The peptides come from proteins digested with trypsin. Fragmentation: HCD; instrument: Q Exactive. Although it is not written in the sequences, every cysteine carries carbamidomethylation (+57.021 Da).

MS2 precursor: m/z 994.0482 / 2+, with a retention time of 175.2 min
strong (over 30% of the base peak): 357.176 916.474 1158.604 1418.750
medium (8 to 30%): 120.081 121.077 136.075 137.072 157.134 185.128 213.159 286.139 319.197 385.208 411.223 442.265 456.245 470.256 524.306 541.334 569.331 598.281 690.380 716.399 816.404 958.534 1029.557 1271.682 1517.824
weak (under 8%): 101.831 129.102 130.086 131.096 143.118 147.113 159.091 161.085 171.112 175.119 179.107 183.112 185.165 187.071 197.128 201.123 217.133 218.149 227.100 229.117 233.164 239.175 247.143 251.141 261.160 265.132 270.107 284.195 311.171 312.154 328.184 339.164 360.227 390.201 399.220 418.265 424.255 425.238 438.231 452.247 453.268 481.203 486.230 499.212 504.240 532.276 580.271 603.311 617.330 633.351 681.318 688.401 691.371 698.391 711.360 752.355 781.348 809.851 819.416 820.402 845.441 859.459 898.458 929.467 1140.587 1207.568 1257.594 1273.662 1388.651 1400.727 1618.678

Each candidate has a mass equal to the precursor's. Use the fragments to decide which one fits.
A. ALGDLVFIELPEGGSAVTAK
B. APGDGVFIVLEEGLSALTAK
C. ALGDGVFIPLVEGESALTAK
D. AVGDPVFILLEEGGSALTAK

Candidate A: ALGDLVFIELPEGGSAVTAK. b and y ion matches: 19 for A, 4 for B, 6 for C and 5 for D.

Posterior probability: 0.90
Matched peaks:
120.08,imm(F)
129.10,y1-H2O
130.09,y1-NH3
143.12,int. LG-CO
147.11,y1
157.13,a2
171.11,int. LG
185.13,b2
185.17,int. LV-CO
187.07,int. EG
201.12,y2-NH3
213.16,int. LV
218.15,y2
227.10,int. PE
229.12,int. DL
233.16,int. FI-CO
247.14,int. VF
261.16,int. FI
286.14,int. LGD
319.20,y3
328.18,int. DLV
339.16,b4-H2O
357.18,b4
360.23,int. LVF
385.21,int. GDLV
390.20,int. FIE
399.22,int. LGDL
418.27,y4
442.27,a5
452.25,b5-H2O
453.27,int. IELP
470.26,b5
499.21,int. PEGGSA
541.33,a6
569.33,b6
633.35,y7
688.40,a7
690.38,y8
698.39,b7-H2O
716.40,b7
819.42,y9
898.46,y10-H2O
916.47,y10
958.53,b9
1029.56,y11
1140.59,y12-H2O
1158.60,y12
1271.68,y13
1400.73,y14-H2O
1418.75,y14
1517.82,y15